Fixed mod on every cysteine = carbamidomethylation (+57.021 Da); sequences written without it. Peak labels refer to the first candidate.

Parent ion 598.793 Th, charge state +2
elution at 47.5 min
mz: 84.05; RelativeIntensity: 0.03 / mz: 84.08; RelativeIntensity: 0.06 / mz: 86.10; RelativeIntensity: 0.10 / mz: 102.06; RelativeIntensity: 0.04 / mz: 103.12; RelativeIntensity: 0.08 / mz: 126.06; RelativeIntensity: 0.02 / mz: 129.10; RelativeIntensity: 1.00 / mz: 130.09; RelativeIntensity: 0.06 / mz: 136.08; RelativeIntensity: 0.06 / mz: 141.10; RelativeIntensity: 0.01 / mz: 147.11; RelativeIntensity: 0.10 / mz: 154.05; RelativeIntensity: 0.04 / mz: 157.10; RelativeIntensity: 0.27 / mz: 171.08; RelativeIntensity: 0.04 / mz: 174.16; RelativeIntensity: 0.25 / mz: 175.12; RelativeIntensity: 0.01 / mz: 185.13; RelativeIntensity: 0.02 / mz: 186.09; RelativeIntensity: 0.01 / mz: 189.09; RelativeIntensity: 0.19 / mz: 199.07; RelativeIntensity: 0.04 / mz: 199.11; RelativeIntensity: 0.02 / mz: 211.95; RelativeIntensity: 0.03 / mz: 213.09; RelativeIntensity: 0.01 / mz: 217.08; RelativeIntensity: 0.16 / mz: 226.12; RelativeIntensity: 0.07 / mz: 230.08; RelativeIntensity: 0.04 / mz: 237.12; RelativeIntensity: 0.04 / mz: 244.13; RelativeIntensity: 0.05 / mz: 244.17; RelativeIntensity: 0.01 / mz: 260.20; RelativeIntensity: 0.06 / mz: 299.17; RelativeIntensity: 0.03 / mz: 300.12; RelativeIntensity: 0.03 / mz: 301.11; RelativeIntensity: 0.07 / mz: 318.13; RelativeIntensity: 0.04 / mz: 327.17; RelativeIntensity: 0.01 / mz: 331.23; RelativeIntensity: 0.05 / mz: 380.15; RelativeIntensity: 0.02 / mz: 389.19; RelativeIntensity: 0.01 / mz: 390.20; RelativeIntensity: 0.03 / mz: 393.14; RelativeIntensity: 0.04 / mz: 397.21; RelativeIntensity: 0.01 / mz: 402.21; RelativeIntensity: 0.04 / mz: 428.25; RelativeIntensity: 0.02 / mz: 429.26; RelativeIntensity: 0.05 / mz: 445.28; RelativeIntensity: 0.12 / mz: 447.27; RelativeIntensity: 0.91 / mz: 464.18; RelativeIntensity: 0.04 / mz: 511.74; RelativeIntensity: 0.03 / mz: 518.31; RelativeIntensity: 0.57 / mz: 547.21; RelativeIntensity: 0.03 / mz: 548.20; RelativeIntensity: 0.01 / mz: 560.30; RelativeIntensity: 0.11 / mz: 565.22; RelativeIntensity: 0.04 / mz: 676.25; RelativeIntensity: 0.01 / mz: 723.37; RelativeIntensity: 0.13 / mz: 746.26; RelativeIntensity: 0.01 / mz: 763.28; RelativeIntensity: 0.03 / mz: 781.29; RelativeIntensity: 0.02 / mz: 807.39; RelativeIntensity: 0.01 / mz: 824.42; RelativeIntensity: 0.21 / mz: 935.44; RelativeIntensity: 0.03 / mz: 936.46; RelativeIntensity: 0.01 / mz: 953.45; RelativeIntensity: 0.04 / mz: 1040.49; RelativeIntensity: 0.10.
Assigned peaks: y1 147.11; y2 260.20; y3 331.23; y4 445.28; y5 560.30; y6 723.37; y7 824.42; y8 953.45; y9 1040.49; b2 157.10; b3 244.13; y1-NH3 130.09; y4-NH3 428.25; y7-NH3 807.39; y8-H2O 935.44; y9-H2O^2 511.74; b3-H2O 226.12; a2 129.10; int AL 185.13; int NA 186.09; int SE-CO 189.09; int SE-H2O 199.07; int SE 217.08; int DN 230.08; int NAL 299.17; int SET-H2O 300.12; int DNA 301.11; int SET 318.13; int TYD 380.15; int YDN 393.14; int YDNA 464.18; immonium E-H2O 84.05; immonium K-NH3 84.08; immonium L/I 86.10; immonium E 102.06; immonium Y 136.08
Best match: GVSETYDNALK 0.99
Mods: none
Explained intensity: 59%
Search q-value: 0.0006
Precursor neutral mass: 1195.571 Da

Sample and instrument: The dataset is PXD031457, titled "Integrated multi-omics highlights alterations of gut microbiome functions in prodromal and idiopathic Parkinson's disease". Recorded for this sample: organism: human gut metagenome; material: feces. The digestion used trypsin. Data were collected on Q Exactive HF.